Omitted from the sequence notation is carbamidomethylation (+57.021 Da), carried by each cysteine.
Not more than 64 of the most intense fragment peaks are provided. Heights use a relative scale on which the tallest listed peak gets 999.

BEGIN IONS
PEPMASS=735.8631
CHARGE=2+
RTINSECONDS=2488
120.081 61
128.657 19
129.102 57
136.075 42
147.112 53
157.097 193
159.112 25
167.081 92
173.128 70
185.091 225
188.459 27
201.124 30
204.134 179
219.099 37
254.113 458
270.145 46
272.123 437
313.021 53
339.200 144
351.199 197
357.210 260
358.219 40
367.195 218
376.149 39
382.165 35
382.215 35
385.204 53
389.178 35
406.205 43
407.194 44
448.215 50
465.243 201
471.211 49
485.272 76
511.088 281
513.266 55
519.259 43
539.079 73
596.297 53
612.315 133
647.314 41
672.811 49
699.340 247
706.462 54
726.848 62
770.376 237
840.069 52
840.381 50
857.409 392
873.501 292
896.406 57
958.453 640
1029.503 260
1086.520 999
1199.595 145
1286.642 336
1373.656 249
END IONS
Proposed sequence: PSSLGATSASFNFGK, probability 0.99
Mods: none
Molecular formula: C65H99N17O22
Calculated mass: 1469.7151 Da
Precursor mass error: -2.3 ppm
Source protein: Nuclear pore complex protein Nup50 (NUP50, Q9UKX7)
Residues: 261-275
Order taken from the database: none
Interpreted peaks: [(1086.520, "y_11"), (958.453, "y_9"), (254.113, "b_3-H2O"), (272.123, "b_3"), (857.409, "y_8"), (1286.642, "y_13"), (1029.503, "y_10"), (357.210, "a_4"), (1373.656, "y_14"), (699.340, "y_6"), (770.376, "y_7"), (185.091, "b_2"), (367.195, "b_4-H2O"), (465.243, "y_4"), (351.199, "y_3"), (157.097, "a_2"), (204.134, "y_2"), (1199.595, "y_12"), (612.315, "y_5"), (167.081, "b_2-H2O"), (485.272, "a_6"), (173.128, "internal SL-CO"), (726.848, "prec-H2O++"), (120.081, "immonium F"), (129.102, "y_1-H2O"), (513.266, "b_6"), (596.297, "b_7-H2O"), (147.112, "y_1"), (385.204, "b_4"), (840.381, "y_8-NH3"), (448.215, "y_4-NH3"), (471.211, "y_9-NH3++"), (201.124, "internal SL")]

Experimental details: The sample under study is from Homo sapiens. Fragmentation was carried out by HCD.